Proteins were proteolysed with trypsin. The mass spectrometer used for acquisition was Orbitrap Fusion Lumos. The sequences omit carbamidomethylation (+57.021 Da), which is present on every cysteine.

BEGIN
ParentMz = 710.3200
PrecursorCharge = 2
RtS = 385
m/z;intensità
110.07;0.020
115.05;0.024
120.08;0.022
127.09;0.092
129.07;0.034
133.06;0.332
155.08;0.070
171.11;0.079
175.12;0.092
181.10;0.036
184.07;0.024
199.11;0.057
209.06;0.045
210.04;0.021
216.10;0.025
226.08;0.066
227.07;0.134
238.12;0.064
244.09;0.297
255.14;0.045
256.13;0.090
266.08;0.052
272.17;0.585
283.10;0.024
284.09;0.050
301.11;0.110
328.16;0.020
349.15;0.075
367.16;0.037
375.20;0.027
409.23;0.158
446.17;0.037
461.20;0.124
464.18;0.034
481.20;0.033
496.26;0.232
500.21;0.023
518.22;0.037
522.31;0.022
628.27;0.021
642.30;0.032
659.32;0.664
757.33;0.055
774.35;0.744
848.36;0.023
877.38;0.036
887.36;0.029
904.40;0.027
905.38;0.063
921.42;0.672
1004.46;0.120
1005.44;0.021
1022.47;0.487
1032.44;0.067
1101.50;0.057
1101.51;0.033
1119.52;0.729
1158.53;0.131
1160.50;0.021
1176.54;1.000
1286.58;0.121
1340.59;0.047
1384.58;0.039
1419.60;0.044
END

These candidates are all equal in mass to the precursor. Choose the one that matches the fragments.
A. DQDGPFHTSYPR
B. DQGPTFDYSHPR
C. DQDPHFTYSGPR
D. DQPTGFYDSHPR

B (DQGPTFDYSHPR).

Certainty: firm
Interpreted peaks: 110.07 imm. H, 120.08 imm. F, 127.09 int GP-CO, 155.08 int GP, 171.11 int PT-CO, 175.12 y1, 181.10 int PT-H2O, 199.11 int PT, 216.10 a2, 226.08 b2-H2O, 227.07 b2-NH3, 238.12 int GPT-H2O, 244.09 b2, 255.14 y2-NH3, 256.13 int GPT, 272.17 y2, 283.10 b3-H2O, 284.09 b3-NH3, 301.11 b3, 409.23 y3, 461.20 int PTFD, 481.20 b5-H2O, 496.26 y4, 628.27 b6-H2O, 642.30 y5-NH3, 659.32 y5, 757.33 y6-NH3, 774.35 y6, 921.42 y7, 1004.46 y8-H2O, 1005.44 y8-NH3, 1022.47 y8, 1101.51 y9-H2O, 1119.52 y9, 1158.53 y10-H2O, 1176.54 y10, 1286.58 y11-H2O